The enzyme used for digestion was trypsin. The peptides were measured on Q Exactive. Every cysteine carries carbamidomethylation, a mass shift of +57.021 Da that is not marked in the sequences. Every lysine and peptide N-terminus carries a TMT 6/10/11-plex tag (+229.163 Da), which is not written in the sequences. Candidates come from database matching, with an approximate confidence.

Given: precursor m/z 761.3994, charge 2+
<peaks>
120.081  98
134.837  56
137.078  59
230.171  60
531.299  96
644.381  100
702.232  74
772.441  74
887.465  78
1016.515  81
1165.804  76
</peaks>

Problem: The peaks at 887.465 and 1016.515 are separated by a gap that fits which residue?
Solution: Delta = 129.050; match: glutamate (E) (residue mass 129.043).

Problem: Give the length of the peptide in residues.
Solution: A total of 11 residues.

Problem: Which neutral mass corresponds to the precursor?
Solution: Evaluating 2 × (m/z − 1.00728) gives 1520.784 Da.

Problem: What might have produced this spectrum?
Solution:
1. VDSLQDEINFL	high, 99%

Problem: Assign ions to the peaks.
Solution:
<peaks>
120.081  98 imm F
134.837  56 ?
137.078  59 ?
230.171  60 cleaved tag
531.299  96 b3
644.381  100 b4
702.232  74 ?
772.441  74 b5
887.465  78 b6
1016.515  81 b7
1165.804  76 ?
</peaks>

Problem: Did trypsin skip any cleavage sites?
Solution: None were missed.

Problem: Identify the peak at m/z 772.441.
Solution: The peak at m/z 772.441 belongs to b5, i.e. the first 5 residues (VDSLQ), charge 1+.

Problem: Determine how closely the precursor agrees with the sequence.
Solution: Calculated m/z 761.4035 implies an error of -5.4 ppm.

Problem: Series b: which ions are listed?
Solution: b3, b4, b5, b6 and b7.